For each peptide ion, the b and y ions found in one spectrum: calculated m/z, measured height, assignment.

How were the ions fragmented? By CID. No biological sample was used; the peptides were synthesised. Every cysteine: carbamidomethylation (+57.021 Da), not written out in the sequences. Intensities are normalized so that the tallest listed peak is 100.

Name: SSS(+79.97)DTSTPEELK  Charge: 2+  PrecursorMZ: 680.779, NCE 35
260.197  6.0 y2; 342.070  2.0 b3; 358.695  5.0 y6²⁺; 389.239  5.0 y3; 457.097  6.0 b4;
518.282  2.0 y4; 558.144  16.0 b5; 593.747  1.0 y10²⁺; 615.335  100.0 y5; 637.263  2.0 y11²⁺;
645.176  8.0 b6; 716.383  26.0 y6; 746.224  10.0 b7; 803.415  26.0 y7; 904.462  14.0 y8;
1019.489  5.0 y9; 1101.362  3.0 b10; 1186.488  4.0 y10; 1214.446  3.0 b11

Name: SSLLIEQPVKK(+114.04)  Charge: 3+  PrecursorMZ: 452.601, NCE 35
175.071  17.0 b2; 244.663  3.0 y3²⁺; 261.156  4.0 y1; 288.155  18.0 b3; 293.190  34.0 y4²⁺;
357.219  13.0 y5²⁺; 389.251  8.0 y2; 401.239  33.0 b4; 421.740  24.0 y6²⁺; 478.282  70.0 y7²⁺;
488.319  6.0 y3; 514.324  23.0 b5; 534.824  49.0 y8²⁺; 548.324  6.0 b10²⁺; 585.372  64.0 y4;
591.366  100.0 y9²⁺; 634.882  7.0 y10²⁺; 643.366  17.0 b6; 713.430  8.0 y5; 771.425  6.0 b7;
842.473  1.0 y6

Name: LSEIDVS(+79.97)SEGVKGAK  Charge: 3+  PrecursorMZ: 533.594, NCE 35
201.123  26.0 b2; 202.137  2.0 y4²⁺; 275.171  3.0 y3; 330.166  12.0 b3; 388.219  4.0 y8²⁺;
403.266  3.0 y4; 443.250  11.0 b4; 471.718  11.0 y9²⁺; 521.252  27.0 y10²⁺; 558.277  7.0 b5;
559.356  5.0 y6; 578.766  35.0 y11²⁺; 635.308  58.0 y12²⁺; 657.345  9.0 b6; 662.805  1.0 b12²⁺;
688.399  2.0 y7; 691.316  48.0 b13²⁺; 699.829  76.0 y13²⁺; 726.835  3.0 b14²⁺; 743.345  100.0 y14²⁺;
775.431  5.0 y8; 824.344  1.0 b7; 942.429  2.0 y9

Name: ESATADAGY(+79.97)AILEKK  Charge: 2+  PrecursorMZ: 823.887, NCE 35
275.208  20.0 y2; 288.119  8.0 b3; 389.167  4.0 b4; 404.250  15.0 y3; 460.204  4.0 b5;
472.746  2.0 y7²⁺; 501.257  7.0 y8²⁺; 517.334  46.0 y4; 536.776  18.0 y9²⁺; 575.231  12.0 b6;
594.289  19.0 y10²⁺; 629.808  28.0 y11²⁺; 630.419  28.0 y5; 646.268  9.0 b7; 680.331  71.0 y12²⁺;
701.456  35.0 y6; 703.289  5.0 b8; 715.850  33.0 y13²⁺; 750.835  11.0 b14²⁺; 759.366  51.0 y14²⁺;
944.485  22.0 y7; 946.319  5.0 b9; 1001.507  85.0 y8; 1017.356  11.0 b10; 1072.544  100.0 y9;
1130.440  14.0 b11; 1187.571  75.0 y10; 1243.524  10.0 b12; 1258.608  42.0 y11; 1359.656  7.0 y12;
1372.567  12.0 b13; 1430.693  2.0 y13; 1500.662  11.0 b14

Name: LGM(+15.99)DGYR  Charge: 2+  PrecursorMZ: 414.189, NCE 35
171.113  24.0 b2; 175.119  9.0 y1; 318.148  17.0 b3; 329.137  100.0 y5²⁺; 338.182  7.0 y2;
357.647  14.0 y6²⁺; 395.204  51.0 y3; 433.175  24.0 b4; 490.197  2.0 b5; 510.231  90.0 y4;
653.260  4.0 b6; 657.266  74.0 y5; 714.288  100.0 y6

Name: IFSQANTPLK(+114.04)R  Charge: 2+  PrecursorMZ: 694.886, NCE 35
261.160  18.0 b2; 348.192  4.0 b3; 417.257  16.0 y2; 421.746  2.0 y6²⁺; 457.264  3.0 y7²⁺;
476.250  7.0 b4; 521.294  7.0 y8²⁺; 530.341  9.0 y3; 547.287  22.0 b5; 564.810  65.0 y9²⁺;
607.830  10.0 b10²⁺; 627.394  100.0 y4; 638.344  34.0 y10²⁺; 661.330  18.0 b6; 728.441  35.0 y5;
762.378  14.0 b7; 842.484  49.0 y6; 859.431  2.0 b8; 913.521  33.0 y7; 972.515  3.0 b9;
1041.580  6.0 y8; 1128.612  12.0 y9; 1214.653  11.0 b10

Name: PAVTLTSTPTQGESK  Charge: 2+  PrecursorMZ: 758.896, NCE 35
234.145  4.0 y2; 268.166  10.0 b3; 369.213  8.0 b4; 420.209  8.0 y4; 482.297  20.0 b5;
548.267  4.0 y5; 583.345  19.0 b6; 649.315  3.0 y6; 670.377  9.0 b7; 674.851  4.0 y13²⁺;
746.368  73.0 y7; 771.425  5.0 b8; 847.416  41.0 y8; 934.448  70.0 y9; 969.525  2.0 b10;
1035.495  100.0 y10; 1097.584  5.0 b11; 1148.579  24.0 y11; 1154.605  1.0 b12; 1249.627  31.0 y12;
1283.648  11.0 b13; 1348.695  7.0 y13; 1370.680  1.0 b14